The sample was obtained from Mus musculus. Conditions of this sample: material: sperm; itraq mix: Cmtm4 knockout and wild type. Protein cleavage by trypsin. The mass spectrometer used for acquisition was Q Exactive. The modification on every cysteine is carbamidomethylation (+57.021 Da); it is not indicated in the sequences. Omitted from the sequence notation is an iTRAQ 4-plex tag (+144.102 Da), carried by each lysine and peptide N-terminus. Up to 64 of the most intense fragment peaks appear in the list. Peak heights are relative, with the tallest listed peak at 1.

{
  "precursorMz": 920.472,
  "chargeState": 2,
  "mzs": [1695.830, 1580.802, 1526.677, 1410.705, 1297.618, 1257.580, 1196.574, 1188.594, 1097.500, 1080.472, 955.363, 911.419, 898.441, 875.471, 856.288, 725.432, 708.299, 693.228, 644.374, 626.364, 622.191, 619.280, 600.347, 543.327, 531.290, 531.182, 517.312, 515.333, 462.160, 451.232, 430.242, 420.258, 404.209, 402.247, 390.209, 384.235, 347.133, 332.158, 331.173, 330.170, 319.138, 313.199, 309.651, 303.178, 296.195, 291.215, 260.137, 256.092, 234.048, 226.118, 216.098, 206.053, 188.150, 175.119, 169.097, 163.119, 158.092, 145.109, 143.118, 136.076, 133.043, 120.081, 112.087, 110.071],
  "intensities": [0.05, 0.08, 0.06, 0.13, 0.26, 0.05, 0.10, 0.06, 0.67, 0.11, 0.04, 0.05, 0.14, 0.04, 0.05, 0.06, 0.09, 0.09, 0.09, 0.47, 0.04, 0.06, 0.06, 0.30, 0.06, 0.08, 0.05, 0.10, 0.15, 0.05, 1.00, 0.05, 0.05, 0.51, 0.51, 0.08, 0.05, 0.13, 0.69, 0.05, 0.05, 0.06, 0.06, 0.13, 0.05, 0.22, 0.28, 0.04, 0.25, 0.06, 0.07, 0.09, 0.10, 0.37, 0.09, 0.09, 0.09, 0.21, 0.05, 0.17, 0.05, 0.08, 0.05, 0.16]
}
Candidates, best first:
- N(deam)AVITVPAYFNDSQR	99%
Mods: deamidation on N1 | Molecular formula: C79[13C]3H126N21[15N]O26 | Theoretical neutral mass: 1838.9285 Da | Intensity explained: 72% | Observed mass: 1838.929 Da
Annotated peaks: 112.087 Imm-R-NH3 | 120.081 Imm-F | 136.076 Imm-Y | 145.109 tag ion | 158.092 y1-NH3 | 169.097 int. PA | 175.119 y1 | 216.098 int. SQ | 260.137 b1 | 303.178 y2 | 331.173 b2 | 332.158 int. PAY | 390.209 y3 | 402.247 a3 | 430.242 b3 | 515.333 a4 | 543.327 b4 | 619.280 y5 | 626.364 b5-H2O | 644.374 b5 | 708.299 int. PAYFND | 725.432 b6-H2O | 1080.472 y9-NH3 | 1097.500 y9 | 1196.574 y10 | 1297.618 y11 | 1410.705 y12 | 1580.802 y14